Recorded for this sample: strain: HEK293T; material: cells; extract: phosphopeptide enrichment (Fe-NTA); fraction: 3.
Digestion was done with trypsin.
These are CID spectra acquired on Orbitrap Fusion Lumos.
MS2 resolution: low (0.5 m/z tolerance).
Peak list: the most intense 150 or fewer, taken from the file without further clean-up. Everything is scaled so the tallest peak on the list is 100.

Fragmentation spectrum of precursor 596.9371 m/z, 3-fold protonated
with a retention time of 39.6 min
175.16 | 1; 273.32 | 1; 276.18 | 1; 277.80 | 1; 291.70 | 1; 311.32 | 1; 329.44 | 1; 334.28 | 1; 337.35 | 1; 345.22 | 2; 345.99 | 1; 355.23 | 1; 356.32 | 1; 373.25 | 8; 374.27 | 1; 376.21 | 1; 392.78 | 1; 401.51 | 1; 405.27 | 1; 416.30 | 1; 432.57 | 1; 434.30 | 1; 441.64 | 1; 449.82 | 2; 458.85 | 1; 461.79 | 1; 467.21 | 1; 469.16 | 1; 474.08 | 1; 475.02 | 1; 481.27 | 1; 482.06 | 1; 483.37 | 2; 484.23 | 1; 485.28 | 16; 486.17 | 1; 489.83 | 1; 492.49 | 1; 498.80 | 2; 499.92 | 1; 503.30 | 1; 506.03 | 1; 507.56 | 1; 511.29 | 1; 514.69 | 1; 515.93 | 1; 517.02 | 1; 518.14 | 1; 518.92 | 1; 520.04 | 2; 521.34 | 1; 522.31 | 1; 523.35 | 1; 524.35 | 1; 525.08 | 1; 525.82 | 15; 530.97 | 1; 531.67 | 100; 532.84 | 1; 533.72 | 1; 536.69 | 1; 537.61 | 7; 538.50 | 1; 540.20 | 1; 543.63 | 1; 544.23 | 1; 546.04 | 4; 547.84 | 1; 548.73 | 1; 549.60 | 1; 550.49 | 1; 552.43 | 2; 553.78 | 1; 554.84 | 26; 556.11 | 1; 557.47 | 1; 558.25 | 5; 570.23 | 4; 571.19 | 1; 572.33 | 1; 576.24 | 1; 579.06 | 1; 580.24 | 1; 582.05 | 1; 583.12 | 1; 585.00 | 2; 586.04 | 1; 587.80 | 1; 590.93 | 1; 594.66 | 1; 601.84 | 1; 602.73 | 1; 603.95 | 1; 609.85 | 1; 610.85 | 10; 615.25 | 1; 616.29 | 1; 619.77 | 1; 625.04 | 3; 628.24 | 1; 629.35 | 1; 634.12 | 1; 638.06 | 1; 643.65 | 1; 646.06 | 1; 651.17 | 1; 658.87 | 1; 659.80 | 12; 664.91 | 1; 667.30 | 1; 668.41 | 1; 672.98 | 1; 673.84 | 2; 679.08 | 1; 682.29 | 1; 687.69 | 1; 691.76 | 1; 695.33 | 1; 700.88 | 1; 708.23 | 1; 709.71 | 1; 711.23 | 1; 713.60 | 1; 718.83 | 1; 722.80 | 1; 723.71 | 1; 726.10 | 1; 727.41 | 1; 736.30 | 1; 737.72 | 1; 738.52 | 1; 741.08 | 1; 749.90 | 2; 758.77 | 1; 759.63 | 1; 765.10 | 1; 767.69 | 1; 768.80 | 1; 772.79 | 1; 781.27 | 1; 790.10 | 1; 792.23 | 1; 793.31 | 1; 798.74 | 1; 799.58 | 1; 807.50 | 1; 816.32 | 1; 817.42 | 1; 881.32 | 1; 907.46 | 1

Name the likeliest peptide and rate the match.
1) [TMT6plex]-DAS[Phospho]PINRWS[Phospho]PTR - 99%

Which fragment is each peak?
| m/z | ion |
|---|---|
| 373.25 | y3 |
| 374.27 | y3 13C |
| 485.28 | b3-H3PO4 |
| 486.17 | b3-H3PO4 13C |
| 554.84 | y9-H3PO4++ |
| 659.80 | b9-H3PO4++ |

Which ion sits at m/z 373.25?
The ion y3 accounts for m/z 373.25: the last 3 residues (PTR), charge 1+.